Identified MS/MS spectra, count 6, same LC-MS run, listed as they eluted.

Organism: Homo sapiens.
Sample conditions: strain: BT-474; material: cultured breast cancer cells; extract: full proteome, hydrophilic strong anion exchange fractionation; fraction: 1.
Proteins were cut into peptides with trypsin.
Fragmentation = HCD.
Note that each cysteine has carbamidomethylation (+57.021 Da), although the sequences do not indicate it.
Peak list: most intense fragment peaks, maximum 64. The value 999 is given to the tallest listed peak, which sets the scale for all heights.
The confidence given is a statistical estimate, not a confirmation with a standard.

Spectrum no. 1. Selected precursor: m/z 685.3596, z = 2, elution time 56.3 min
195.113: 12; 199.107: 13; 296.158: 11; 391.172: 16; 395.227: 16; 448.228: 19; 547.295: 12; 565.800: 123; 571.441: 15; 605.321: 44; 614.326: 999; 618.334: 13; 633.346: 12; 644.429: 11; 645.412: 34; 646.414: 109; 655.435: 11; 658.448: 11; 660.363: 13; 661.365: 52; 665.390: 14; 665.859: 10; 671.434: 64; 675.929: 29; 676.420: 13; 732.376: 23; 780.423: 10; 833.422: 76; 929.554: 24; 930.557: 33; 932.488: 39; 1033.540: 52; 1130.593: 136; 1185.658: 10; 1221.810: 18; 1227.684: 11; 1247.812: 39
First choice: [Carbamyl]-VPPTVTNAVSWR (fairly confident)
Molecular formula: C61H96N18O18 | Precursor error: -7.6 ppm
Assigned peaks:
195.113: 12 int(PP); 199.107: 13 int(PT); 296.158: 11 int(PPT); 391.172: 16 ?; 395.227: 16 int(PPTV); 448.228: 19 y3; 547.295: 12 y4; 565.800: 123 y10(2+); 571.441: 15 ?; 605.321: 44 y11-H2O(2+); 614.326: 999 y11(2+); 618.334: 13 y5; 633.346: 12 ?; 644.429: 11 ?; 645.412: 34 ?; 646.414: 109 ?; 655.435: 11 ?; 658.448: 11 ?; 660.363: 13 ?; 661.365: 52 ?; 665.390: 14 ?; 665.859: 10 ?; 671.434: 64 ?; 675.929: 29 ?; 676.420: 13 ?; 732.376: 23 y6; 780.423: 10 ?; 833.422: 76 y7; 929.554: 24 ?; 930.557: 33 ?; 932.488: 39 y8; 1033.540: 52 y9; 1130.593: 136 y10; 1185.658: 10 ?; 1221.810: 18 ?; 1227.684: 11 ?; 1247.812: 39 ?

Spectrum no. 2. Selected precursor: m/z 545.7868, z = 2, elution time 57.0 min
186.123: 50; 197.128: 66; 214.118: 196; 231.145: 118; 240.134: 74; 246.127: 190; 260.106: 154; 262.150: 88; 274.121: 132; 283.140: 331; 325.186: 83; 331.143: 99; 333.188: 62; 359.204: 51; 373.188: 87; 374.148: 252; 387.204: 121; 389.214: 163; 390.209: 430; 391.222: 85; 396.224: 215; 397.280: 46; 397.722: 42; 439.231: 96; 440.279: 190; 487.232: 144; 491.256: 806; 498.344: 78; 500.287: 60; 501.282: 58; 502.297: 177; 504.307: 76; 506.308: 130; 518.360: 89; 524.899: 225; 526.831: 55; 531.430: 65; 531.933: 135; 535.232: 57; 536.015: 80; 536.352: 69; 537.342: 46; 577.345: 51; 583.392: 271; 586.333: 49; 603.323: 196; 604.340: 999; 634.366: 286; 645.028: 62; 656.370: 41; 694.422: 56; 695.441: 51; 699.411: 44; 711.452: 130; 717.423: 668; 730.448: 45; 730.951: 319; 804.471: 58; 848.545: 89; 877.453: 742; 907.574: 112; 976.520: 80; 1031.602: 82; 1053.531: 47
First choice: [Carbamyl]-AVCLLTGASR (confident)
Molecular formula: C44H79N15O15S | Precursor error: -0.9 ppm
Assigned peaks:
186.123: 50 a2; 197.128: 66 ?; 214.118: 196 b2; 231.145: 118 ?; 240.134: 74 ?; 246.127: 190 int(CL-CO); 260.106: 154 int(VC); 262.150: 88 y2; 274.121: 132 int(CL); 283.140: 331 ?; 325.186: 83 ?; 331.143: 99 ?; 333.188: 62 y3; 359.204: 51 ?; 373.188: 87 int(VCL); 374.148: 252 b3; 387.204: 121 int(CLL); 389.214: 163 ?; 390.209: 430 y4; 391.222: 85 ?; 396.224: 215 ?; 397.280: 46 ?; 397.722: 42 ?; 439.231: 96 y8(2+); 440.279: 190 ?; 487.232: 144 b4; 491.256: 806 y5; 498.344: 78 ?; 500.287: 60 ?; 501.282: 58 ?; 502.297: 177 ?; 504.307: 76 ?; 506.308: 130 ?; 518.360: 89 ?; 524.899: 225 ?; 526.831: 55 ?; 531.430: 65 ?; 531.933: 135 ?; 535.232: 57 ?; 536.015: 80 ?; 536.352: 69 ?; 537.342: 46 ?; 577.345: 51 ?; 583.392: 271 ?; 586.333: 49 y6-H2O; 603.323: 196 ?; 604.340: 999 y6; 634.366: 286 ?; 645.028: 62 ?; 656.370: 41 ?; 694.422: 56 ?; 695.441: 51 ?; 699.411: 44 y7-H2O; 711.452: 130 ?; 717.423: 668 y7; 730.448: 45 ?; 730.951: 319 ?; 804.471: 58 ?; 848.545: 89 ?; 877.453: 742 y8; 907.574: 112 ?; 976.520: 80 y9; 1031.602: 82 ?; 1053.531: 47 ?

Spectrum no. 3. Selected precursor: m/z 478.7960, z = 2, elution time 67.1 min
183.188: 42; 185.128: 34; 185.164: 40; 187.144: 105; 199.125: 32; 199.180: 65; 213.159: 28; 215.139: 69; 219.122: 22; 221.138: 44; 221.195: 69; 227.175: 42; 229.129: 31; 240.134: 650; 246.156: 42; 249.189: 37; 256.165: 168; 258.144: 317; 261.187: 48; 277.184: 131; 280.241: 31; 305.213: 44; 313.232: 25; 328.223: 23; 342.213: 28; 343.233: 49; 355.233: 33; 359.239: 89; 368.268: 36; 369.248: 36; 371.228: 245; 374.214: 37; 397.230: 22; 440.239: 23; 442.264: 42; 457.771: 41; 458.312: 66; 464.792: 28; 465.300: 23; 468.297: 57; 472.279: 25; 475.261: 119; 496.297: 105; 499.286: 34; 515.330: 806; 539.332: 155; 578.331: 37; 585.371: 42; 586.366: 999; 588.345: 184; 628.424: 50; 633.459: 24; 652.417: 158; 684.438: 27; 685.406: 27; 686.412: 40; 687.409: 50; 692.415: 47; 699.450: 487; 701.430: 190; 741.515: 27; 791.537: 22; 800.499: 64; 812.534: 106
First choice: [Carbamyl]-TLLAGVIAR (confident)
Molecular formula: C42H77N13O12 | Precursor error: -4.2 ppm
Assigned peaks:
183.188: 42 ?; 185.128: 34 int(LA); 185.164: 40 int(VI-CO); 187.144: 105 ?; 199.125: 32 ?; 199.180: 65 int(LL-CO); 213.159: 28 int(VI); 215.139: 69 ?; 219.122: 22 ?; 221.138: 44 ?; 221.195: 69 ?; 227.175: 42 int(LL); 229.129: 31 y2-NH3; 240.134: 650 b2-H2O; 246.156: 42 y2; 249.189: 37 ?; 256.165: 168 ?; 258.144: 317 b2; 261.187: 48 ?; 277.184: 131 ?; 280.241: 31 ?; 305.213: 44 ?; 313.232: 25 ?; 328.223: 23 ?; 342.213: 28 y3-NH3; 343.233: 49 a3; 355.233: 33 int(LLAG); 359.239: 89 y3; 368.268: 36 ?; 369.248: 36 ?; 371.228: 245 b3; 374.214: 37 ?; 397.230: 22 ?; 440.239: 23 ?; 442.264: 42 b4; 457.771: 41 ?; 458.312: 66 y4; 464.792: 28 ?; 465.300: 23 ?; 468.297: 57 ?; 472.279: 25 ?; 475.261: 119 ?; 496.297: 105 ?; 499.286: 34 b5; 515.330: 806 y5; 539.332: 155 ?; 578.331: 37 ?; 585.371: 42 ?; 586.366: 999 y6; 588.345: 184 ?; 628.424: 50 ?; 633.459: 24 ?; 652.417: 158 ?; 684.438: 27 ?; 685.406: 27 ?; 686.412: 40 ?; 687.409: 50 ?; 692.415: 47 ?; 699.450: 487 y7; 701.430: 190 ?; 741.515: 27 ?; 791.537: 22 ?; 800.499: 64 ?; 812.534: 106 y8

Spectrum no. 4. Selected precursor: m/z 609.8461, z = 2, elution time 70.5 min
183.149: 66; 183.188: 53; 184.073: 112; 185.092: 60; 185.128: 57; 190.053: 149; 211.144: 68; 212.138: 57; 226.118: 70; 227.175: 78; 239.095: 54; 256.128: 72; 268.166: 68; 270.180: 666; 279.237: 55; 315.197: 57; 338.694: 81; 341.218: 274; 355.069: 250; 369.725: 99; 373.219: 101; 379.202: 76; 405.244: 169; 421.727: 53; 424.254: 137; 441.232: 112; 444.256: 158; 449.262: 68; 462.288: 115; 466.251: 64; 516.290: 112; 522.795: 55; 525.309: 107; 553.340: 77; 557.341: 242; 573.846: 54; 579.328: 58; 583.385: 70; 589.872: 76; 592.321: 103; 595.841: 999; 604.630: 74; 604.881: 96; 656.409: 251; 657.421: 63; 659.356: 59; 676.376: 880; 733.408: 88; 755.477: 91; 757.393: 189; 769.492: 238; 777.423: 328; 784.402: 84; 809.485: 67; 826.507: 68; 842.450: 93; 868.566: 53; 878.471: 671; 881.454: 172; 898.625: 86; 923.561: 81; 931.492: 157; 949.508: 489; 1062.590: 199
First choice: [Carbamyl]-ILATTPSAVFR (confident)
Molecular formula: C55H91N15O16 | Precursor error: +0.7 ppm
Assigned peaks:
183.149: 66 ?; 183.188: 53 ?; 184.073: 112 ?; 185.092: 60 int(PS); 185.128: 57 int(LA); 190.053: 149 ?; 211.144: 68 ?; 212.138: 57 ?; 226.118: 70 ?; 227.175: 78 ?; 239.095: 54 ?; 256.128: 72 int(PSA); 268.166: 68 ?; 270.180: 666 b2; 279.237: 55 ?; 315.197: 57 ?; 338.694: 81 y6(2+); 341.218: 274 b3; 355.069: 250 ?; 369.725: 99 ?; 373.219: 101 ?; 379.202: 76 ?; 405.244: 169 ?; 421.727: 53 ?; 424.254: 137 b4-H2O; 441.232: 112 ?; 444.256: 158 ?; 449.262: 68 ?; 462.288: 115 ?; 466.251: 64 y9-H2O(2+); 516.290: 112 ?; 522.795: 55 y10-H2O(2+); 525.309: 107 ?; 553.340: 77 ?; 557.341: 242 ?; 573.846: 54 ?; 579.328: 58 y5; 583.385: 70 ?; 589.872: 76 ?; 592.321: 103 ?; 595.841: 999 ?; 604.630: 74 ?; 604.881: 96 ?; 656.409: 251 ?; 657.421: 63 ?; 659.356: 59 y6-NH3; 676.376: 880 y6; 733.408: 88 ?; 755.477: 91 ?; 757.393: 189 ?; 769.492: 238 ?; 777.423: 328 y7; 784.402: 84 ?; 809.485: 67 ?; 826.507: 68 ?; 842.450: 93 ?; 868.566: 53 ?; 878.471: 671 y8; 881.454: 172 ?; 898.625: 86 ?; 923.561: 81 ?; 931.492: 157 y9-H2O; 949.508: 489 y9; 1062.590: 199 y10

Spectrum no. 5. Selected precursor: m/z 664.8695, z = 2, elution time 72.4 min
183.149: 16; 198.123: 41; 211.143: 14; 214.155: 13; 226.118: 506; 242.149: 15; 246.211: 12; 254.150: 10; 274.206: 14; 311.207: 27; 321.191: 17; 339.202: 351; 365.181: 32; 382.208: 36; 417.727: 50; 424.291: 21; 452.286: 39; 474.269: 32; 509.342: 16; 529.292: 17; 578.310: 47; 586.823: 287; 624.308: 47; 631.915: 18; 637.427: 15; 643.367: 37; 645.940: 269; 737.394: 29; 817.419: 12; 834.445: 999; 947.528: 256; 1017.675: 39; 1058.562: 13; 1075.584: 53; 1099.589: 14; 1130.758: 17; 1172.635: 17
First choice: [Carbamyl]-LPQLPITNFSR (confident)
Molecular formula: C60H97N17O17 | Precursor error: -0.3 ppm
Assigned peaks:
183.149: 16 int(LP-CO); 198.123: 41 int(PQ-CO); 211.143: 14 int(LP); 214.155: 13 int(QL-CO); 226.118: 506 int(PQ); 242.149: 15 int(QL); 246.211: 12 ?; 254.150: 10 b2; 274.206: 14 ?; 311.207: 27 ?; 321.191: 17 ?; 339.202: 351 int(PQL); 365.181: 32 b3-NH3; 382.208: 36 b3; 417.727: 50 y7(2+); 424.291: 21 ?; 452.286: 39 int(QLPI); 474.269: 32 y8(2+); 509.342: 16 ?; 529.292: 17 y9-H2O(2+); 578.310: 47 y10-NH3(2+); 586.823: 287 y10(2+); 624.308: 47 y5; 631.915: 18 ?; 637.427: 15 ?; 643.367: 37 ?; 645.940: 269 ?; 737.394: 29 y6; 817.419: 12 y7-NH3; 834.445: 999 y7; 947.528: 256 y8; 1017.675: 39 ?; 1058.562: 13 y9-NH3; 1075.584: 53 y9; 1099.589: 14 ?; 1130.758: 17 ?; 1172.635: 17 y10

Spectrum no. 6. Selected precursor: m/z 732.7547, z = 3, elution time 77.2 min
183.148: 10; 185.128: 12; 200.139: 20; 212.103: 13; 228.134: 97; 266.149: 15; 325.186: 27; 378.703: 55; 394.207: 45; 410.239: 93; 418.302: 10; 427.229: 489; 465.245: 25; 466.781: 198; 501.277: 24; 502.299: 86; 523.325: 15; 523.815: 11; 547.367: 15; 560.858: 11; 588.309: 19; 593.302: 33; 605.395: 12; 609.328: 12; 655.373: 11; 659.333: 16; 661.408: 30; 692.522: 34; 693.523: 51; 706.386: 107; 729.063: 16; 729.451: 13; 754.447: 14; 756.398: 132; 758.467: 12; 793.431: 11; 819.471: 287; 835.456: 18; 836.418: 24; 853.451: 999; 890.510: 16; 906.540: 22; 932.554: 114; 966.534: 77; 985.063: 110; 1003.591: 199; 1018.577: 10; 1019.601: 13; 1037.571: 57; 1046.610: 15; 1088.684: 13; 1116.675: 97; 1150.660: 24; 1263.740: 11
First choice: [Carbamyl]-ALPPAQAGALLLALPPASPSAAR (fairly confident)
Molecular formula: C99H166N28O28 | Precursor error: -0.2 ppm
Assigned peaks:
183.148: 10 ?; 185.128: 12 int(AL); 200.139: 20 a2; 212.103: 13 ?; 228.134: 97 b2; 266.149: 15 int(PPA); 325.186: 27 b3; 378.703: 55 y8(2+); 394.207: 45 int(PPAQ); 410.239: 93 ?; 418.302: 10 ?; 427.229: 489 y9(2+); 465.245: 25 int(PPAQA); 466.781: 198 ?; 501.277: 24 y5; 502.299: 86 ?; 523.325: 15 ?; 523.815: 11 ?; 547.367: 15 ?; 560.858: 11 ?; 588.309: 19 y6; 593.302: 33 ?; 605.395: 12 ?; 609.328: 12 ?; 655.373: 11 ?; 659.333: 16 ?; 661.408: 30 ?; 692.522: 34 ?; 693.523: 51 ?; 706.386: 107 ?; 729.063: 16 ?; 729.451: 13 ?; 754.447: 14 ?; 756.398: 132 y8; 758.467: 12 ?; 793.431: 11 ?; 819.471: 287 ?; 835.456: 18 ?; 836.418: 24 y9-NH3; 853.451: 999 y9; 890.510: 16 ?; 906.540: 22 ?; 932.554: 114 ?; 966.534: 77 y10; 985.063: 110 y21(2+); 1003.591: 199 ?; 1018.577: 10 ?; 1019.601: 13 ?; 1037.571: 57 y11; 1046.610: 15 ?; 1088.684: 13 ?; 1116.675: 97 ?; 1150.660: 24 y12; 1263.740: 11 y13